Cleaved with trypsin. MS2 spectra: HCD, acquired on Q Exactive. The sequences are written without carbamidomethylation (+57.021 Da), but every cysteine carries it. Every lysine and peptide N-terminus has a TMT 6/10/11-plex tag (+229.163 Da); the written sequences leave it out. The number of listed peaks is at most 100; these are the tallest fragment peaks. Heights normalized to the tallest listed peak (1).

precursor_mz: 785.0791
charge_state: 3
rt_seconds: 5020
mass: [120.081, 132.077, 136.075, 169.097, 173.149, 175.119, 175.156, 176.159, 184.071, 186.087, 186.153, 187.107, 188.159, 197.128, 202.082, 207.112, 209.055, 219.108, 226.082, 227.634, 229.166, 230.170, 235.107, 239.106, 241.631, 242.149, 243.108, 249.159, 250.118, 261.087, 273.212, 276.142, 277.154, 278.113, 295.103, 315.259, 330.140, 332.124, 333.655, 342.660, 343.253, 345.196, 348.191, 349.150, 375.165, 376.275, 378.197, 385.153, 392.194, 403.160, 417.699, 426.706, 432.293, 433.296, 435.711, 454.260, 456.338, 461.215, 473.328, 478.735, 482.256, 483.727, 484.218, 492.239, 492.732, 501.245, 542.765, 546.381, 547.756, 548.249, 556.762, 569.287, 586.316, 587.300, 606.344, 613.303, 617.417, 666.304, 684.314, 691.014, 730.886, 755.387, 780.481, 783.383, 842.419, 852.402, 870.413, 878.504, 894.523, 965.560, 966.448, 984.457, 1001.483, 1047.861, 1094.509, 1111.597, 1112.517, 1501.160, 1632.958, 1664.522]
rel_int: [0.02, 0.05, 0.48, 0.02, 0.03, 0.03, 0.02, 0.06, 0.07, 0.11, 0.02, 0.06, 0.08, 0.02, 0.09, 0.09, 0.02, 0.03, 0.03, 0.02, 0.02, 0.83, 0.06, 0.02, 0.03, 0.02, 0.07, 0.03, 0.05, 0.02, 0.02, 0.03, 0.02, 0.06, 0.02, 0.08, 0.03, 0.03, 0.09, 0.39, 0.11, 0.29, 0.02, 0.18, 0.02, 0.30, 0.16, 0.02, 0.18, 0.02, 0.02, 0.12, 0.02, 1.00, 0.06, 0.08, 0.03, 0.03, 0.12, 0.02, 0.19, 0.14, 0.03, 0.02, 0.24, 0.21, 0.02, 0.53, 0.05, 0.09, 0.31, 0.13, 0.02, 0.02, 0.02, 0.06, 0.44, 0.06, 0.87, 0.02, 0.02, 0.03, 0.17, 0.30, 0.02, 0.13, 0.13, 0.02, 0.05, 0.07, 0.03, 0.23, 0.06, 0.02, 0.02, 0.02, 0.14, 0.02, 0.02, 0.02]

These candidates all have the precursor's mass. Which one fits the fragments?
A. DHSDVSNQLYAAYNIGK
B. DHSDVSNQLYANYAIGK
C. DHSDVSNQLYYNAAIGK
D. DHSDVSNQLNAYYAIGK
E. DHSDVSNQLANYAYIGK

B, which is DHSDVSNQLYANYAIGK.

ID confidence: 99%
Fragment assignments:
ion	m/z
imm Y	136.075
internal-VS-H2O	169.097
internal-SN-H2O	184.071
internal-AN	186.087
internal-VS	187.107
internal-SN	202.082
internal-YA-CO	207.112
cleaved tag	230.170
internal-YA	235.107
b2++	241.631
internal-QL	242.149
internal-NQ	243.108
internal-LY-CO	249.159
internal-NY-CO	250.118
b3-H2O++	276.142
internal-LY	277.154
internal-NY	278.113
internal-SNQ	330.140
b4-H2O++	333.655
b4++	342.660
b1	345.196
internal-LYA	348.191
internal-YAN	349.150
y1	376.275
b5++	392.194
b6-H2O++	426.706
y2	433.296
b6++	435.711
a2	454.260
b2	482.256
b7-H2O++	483.727
b7-NH3++	484.218
b7++	492.732
y3	546.381
b8-H2O++	547.756
b8-NH3++	548.249
b8++	556.762
b3	569.287
b9++	613.303
y4	617.417
b4-H2O	666.304
b4	684.314
a5	755.387
y5	780.481
b5	783.383
a6	842.419
b6-H2O	852.402
b6	870.413
y6	894.523
y7	965.560
b7-H2O	966.448
b7	984.457
b8-H2O	1094.509
y8-NH3	1111.597
b8	1112.517